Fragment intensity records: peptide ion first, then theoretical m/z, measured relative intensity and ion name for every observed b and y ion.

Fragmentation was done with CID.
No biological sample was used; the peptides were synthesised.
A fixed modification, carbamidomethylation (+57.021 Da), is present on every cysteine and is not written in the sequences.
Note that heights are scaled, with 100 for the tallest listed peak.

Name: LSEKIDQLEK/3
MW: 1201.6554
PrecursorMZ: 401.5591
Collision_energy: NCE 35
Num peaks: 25
147.113 2 y1
195.123 1 y3++
201.123 5 b2
259.153 1 y4++
276.155 1 y2
286.176 1 b5++
316.666 1 y5++
330.166 3 b3
343.690 2 b6++
373.208 5 y6++
389.239 3 y3
437.256 2 y7++
458.261 1 b4
464.261 1 b8++
501.777 19 y8++
517.298 2 y4
528.782 1 b9++
545.293 100 y9++
571.345 1 b5
632.325 1 y5
686.372 1 b6
745.409 1 y6
814.430 1 b7
873.504 1 y7
927.515 1 b8

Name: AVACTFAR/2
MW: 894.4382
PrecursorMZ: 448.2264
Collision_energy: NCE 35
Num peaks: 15
171.113 28 b2
175.119 5 y1
242.150 9 b3
246.156 4 y2
327.655 3 y5++
363.174 41 y6++
393.224 14 y3
402.181 9 b4
412.708 5 y7++
494.272 18 y4
503.228 3 b5
650.297 4 b6
654.303 22 y5
721.334 3 b7
725.340 100 y6

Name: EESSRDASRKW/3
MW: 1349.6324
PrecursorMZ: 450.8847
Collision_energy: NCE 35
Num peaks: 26
167.100 1 y2++
205.097 3 y1
245.150 1 y3++
259.092 2 b2
288.666 2 y4++
324.185 100 y5++
333.192 1 y2
346.124 1 b3
352.646 1 b6++
381.698 1 y6++
388.164 1 b7++
433.157 2 b4
459.749 1 y7++
489.293 1 y3
503.265 3 y8++
509.731 1 b9++
546.781 21 y9++
573.779 22 b10++
576.325 3 y4
589.258 1 b5
611.302 2 y10++
647.362 1 y5
704.285 5 b6
762.389 1 y6
775.322 1 b7
862.354 1 b8

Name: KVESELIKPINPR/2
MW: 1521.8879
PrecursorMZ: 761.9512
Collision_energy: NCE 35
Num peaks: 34
228.171 1 b2
272.172 4 y2
357.213 3 b3
362.727 1 y6++
386.215 2 y3
400.232 1 b7++
419.269 1 y7++
444.245 2 b4
464.279 1 b8++
475.811 1 y8++
499.299 2 y4
512.805 1 b9++
540.332 2 y9++
569.348 1 b10++
573.288 7 b5
583.848 5 y10++
596.352 100 y5
626.369 1 b11++
648.370 23 y11++
686.372 18 b6
697.904 23 y12++
724.446 63 y6
799.456 44 b7
837.531 36 y7
927.551 25 b8
950.615 26 y8
1024.604 1 b9
1079.657 6 y9
1137.688 3 b10
1166.689 13 y10
1251.731 5 b11
1295.732 6 y11
1348.783 1 b12
1394.800 1 y12